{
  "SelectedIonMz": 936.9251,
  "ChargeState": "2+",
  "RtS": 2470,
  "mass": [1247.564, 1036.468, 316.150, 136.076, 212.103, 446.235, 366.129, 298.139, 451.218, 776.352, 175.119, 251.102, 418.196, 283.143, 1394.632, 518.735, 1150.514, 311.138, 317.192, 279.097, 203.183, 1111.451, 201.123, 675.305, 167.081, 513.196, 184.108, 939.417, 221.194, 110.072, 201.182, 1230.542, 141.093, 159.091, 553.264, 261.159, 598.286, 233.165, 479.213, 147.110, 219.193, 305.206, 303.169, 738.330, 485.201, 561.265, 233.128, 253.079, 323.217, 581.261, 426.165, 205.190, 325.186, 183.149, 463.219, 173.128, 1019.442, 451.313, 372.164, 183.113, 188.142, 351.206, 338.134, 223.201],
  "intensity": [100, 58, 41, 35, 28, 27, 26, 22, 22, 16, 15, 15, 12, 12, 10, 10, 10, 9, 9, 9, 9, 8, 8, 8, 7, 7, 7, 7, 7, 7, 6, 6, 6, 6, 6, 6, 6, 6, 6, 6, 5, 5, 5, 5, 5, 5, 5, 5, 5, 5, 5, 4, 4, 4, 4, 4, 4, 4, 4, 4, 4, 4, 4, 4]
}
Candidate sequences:
#1 LSDYFPNPYTNDEAAR	99%
Elemental formula: C83H117N21O29
Calculated mass: 1871.8326 Da
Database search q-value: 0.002
Protein's organism: Penaeus vannamei
Annotation:
immonium Y	136.076
a2	173.128
y1	175.119
b2-H2O	183.113
int. PN-CO	184.108
b2	201.123
int. PN	212.103
int. DY-CO	251.102
int. DY	279.097
int. YF-CO	283.143
b3-H2O	298.139
int. YF	311.138
b3	316.150
y3	317.192
int. SDY	366.129
int. DYF	426.165
y4	446.235
a4	451.218
b4	479.213
int. SDYF	513.196
y9++	518.735
y5	561.265
y6	675.305
y7	776.352
y8	939.417
y9-NH3	1019.442
y9	1036.468
y10	1150.514
y11-NH3	1230.542
y11	1247.564
y12	1394.632

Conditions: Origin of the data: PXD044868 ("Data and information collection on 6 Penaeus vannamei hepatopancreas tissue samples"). Sample organism: Penaeus vannamei. Sample details: material: hepatopancreas; treatment: white spot syndrome virus infection; time: 12 h post infection. Digestion: trypsin. The experiment used Q Exactive HF as its mass spectrometer.